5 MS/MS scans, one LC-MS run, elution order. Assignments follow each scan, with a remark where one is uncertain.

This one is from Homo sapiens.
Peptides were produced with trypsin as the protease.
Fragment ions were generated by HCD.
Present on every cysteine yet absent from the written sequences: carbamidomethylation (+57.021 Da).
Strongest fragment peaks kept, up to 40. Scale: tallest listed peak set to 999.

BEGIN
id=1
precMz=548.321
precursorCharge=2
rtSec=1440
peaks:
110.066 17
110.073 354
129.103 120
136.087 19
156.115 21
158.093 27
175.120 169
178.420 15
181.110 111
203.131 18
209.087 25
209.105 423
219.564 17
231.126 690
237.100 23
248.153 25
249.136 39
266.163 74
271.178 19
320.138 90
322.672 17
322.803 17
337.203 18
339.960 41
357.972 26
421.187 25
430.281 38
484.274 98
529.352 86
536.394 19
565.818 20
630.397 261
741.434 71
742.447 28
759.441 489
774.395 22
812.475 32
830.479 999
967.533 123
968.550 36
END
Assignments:
* 110.073 = immonium H
* 158.093 = y1-NH3
* 175.120 = y1
* 181.110 = HA-CO internal
* 209.105 = HA internal
* 248.153 = b2-H2O
* 249.136 = b2-NH3
* 266.163 = b2
* 271.178 = y2-NH3
* 337.203 = b3
* 430.281 = y4
* 484.274 = y9^2+
* 529.352 = y5
* 630.397 = y6
* 741.434 = y7-H2O
* 759.441 = y7
* 812.475 = y8-H2O
* 830.479 = y8
* 967.533 = y9
Peptide: KHAETVAALR
Conf.: 99%
Runners-up: none close

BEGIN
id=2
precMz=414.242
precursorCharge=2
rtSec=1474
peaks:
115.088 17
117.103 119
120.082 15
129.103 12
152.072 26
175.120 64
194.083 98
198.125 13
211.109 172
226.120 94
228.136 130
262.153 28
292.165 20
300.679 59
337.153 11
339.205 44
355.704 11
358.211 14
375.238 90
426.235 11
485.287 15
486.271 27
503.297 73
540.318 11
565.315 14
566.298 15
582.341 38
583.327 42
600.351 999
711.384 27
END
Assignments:
* 175.120 = y1
* 198.125 = QP-CO internal
* 211.109 = b2-NH3
* 226.120 = QP internal
* 228.136 = b2
* 262.153 = y2
* 292.165 = y5-NH3^2+
* 300.679 = y5^2+
* 339.205 = PQL internal
* 355.704 = y6-H2O^2+
* 358.211 = y3-NH3
* 375.238 = y3
* 426.235 = PQLS internal
* 485.287 = y4-H2O
* 486.271 = y4-NH3
* 503.297 = y4
* 582.341 = y5-H2O
* 583.327 = y5-NH3
* 600.351 = y5
* 711.384 = y6-NH3
Peptide: VQPQLSR
Conf.: 99%
Runners-up: none close

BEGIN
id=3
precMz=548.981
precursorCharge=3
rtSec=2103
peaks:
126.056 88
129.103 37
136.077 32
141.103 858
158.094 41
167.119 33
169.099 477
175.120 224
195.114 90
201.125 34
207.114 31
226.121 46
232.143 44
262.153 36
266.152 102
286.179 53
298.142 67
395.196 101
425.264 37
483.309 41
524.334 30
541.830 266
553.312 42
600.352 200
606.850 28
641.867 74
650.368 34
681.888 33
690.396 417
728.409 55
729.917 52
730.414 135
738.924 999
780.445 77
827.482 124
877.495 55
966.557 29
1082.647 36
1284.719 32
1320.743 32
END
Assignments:
* 141.103 = a2
* 158.094 = y1-NH3
* 167.119 = PP-CO internal
* 169.099 = b2
* 175.120 = y1
* 195.114 = PP internal
* 201.125 = LS internal
* 226.121 = QP internal
* 262.153 = y2
* 266.152 = b3
* 298.142 = PAE internal
* 395.196 = PPAE internal
* 483.309 = VRVQ internal
* 541.830 = y9^2+
* 553.312 = PAEVR internal
* 600.352 = y5
* 641.867 = y11^2+
* 650.368 = PPAEVR internal
* 681.888 = y12-NH3^2+
* 690.396 = y12^2+
* 728.409 = y6
* 729.917 = y13-H2O^2+
* 730.414 = y13-NH3^2+
* 738.924 = y13^2+
* 827.482 = y7
* 966.557 = y8-NH3
* 1082.647 = y9
Peptide: APPPAEVRVQPQLSR
Conf.: 99%
Runners-up: none close

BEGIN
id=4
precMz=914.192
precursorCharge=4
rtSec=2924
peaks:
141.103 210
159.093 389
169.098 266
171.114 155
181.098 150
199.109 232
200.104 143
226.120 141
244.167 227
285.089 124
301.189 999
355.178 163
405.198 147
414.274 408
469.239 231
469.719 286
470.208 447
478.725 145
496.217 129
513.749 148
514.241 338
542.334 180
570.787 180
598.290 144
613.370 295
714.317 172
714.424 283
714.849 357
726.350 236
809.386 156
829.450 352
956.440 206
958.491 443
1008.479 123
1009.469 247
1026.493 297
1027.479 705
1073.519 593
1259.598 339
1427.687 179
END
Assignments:
* 141.103 = AP-CO internal
* 159.093 = immonium W
* 169.098 = AP internal
* 171.114 = a2
* 181.098 = b2-H2O
* 199.109 = b2
* 200.104 = QA internal
* 226.120 = PQ internal
* 244.167 = y2
* 301.189 = y3
* 355.178 = PAW internal
* 414.274 = y4
* 469.239 = b5
* 470.208 = PAWD internal
* 542.334 = y5
* 598.290 = b6
* 613.370 = y6
* 714.424 = y7
* 726.350 = b7
* 809.386 = b8-H2O
* 829.450 = y8
* 956.440 = b9
* 958.491 = y9
* 1009.469 = b10-H2O
* 1027.479 = b10
* 1073.519 = y10
* 1259.598 = y11
* 1427.687 = y13
Peptide: TPQAAQ[Deamidated]QTEALASTGSQAQSAPTPAWDEDTAQIGPK
Conf.: 65%
Runners-up: TPQ[Deamidated]AAQQTEALASTGSQAQSAPTPAWDEDTAQIGPK (20%); TPQAAQQ[Deamidated]TEALASTGSQAQSAPTPAWDEDTAQIGPK (5%)
The peaks do not settle the modification site.

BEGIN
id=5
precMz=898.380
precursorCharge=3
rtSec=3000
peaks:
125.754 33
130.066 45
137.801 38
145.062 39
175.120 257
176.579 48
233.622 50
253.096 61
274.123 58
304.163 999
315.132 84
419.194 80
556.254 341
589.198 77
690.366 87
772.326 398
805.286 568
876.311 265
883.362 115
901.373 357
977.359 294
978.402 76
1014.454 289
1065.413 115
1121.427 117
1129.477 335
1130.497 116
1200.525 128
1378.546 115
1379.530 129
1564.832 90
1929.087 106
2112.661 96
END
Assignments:
* 145.062 = SG internal
* 175.120 = y1
* 253.096 = HD internal
* 274.123 = SW internal
* 304.163 = y2
* 315.132 = GQE internal
* 419.194 = y3
* 556.254 = y4
* 772.326 = y6
* 883.362 = y7-H2O
* 901.373 = y7
* 978.402 = b8
* 1014.454 = y8
* 1129.477 = y9
* 1200.525 = y10
Peptide: RSWCSEATSGQELADLESEHDER at M+1
Conf.: 55%
Runners-up: RSWCSEATSGQ[Deamidated]ELADLESEHDER (35%)
The extra dalton could be deamidation or an isotope peak.